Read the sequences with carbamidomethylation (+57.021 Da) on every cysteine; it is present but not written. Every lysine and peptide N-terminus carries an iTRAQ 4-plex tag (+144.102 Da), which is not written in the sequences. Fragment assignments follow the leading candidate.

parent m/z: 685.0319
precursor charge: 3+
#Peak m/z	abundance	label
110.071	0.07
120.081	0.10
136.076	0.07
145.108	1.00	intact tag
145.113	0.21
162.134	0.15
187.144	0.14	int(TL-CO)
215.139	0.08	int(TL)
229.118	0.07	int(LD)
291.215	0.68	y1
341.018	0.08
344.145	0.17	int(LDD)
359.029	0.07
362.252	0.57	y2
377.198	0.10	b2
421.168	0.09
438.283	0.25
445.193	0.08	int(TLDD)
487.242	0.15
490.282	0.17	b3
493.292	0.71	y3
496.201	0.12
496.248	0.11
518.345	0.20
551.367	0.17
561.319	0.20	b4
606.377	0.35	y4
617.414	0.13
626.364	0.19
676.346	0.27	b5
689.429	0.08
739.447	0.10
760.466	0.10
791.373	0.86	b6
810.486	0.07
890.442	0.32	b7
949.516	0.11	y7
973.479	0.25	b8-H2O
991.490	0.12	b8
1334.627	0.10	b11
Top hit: MTLADDVTLDDLIMAK
Confidence: high
Modified residues: only the fixed ones; Molecular formula: C83[13C]6H153N19[15N]2O29S2; Theoretical neutral mass: 2052.0726 Da; Bonds covered: 13 of 15; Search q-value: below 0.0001; From protein: 26S proteasome regulatory subunit 4 (Psmc1, P62192); Protein positions: 372-387; Protein's organism: Mus musculus; Neutral mass: 2052.074 Da; Stretches of unproven order: M1-T2

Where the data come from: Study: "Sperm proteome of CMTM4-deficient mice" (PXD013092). The sample comes from Mus musculus. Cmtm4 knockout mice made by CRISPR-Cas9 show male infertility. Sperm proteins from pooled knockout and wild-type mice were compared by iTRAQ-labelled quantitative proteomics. Experimental condition: material: sperm; itraq mix: Cmtm4 knockout and wild type. Digested with trypsin. For these measurements the instrument was Q Exactive.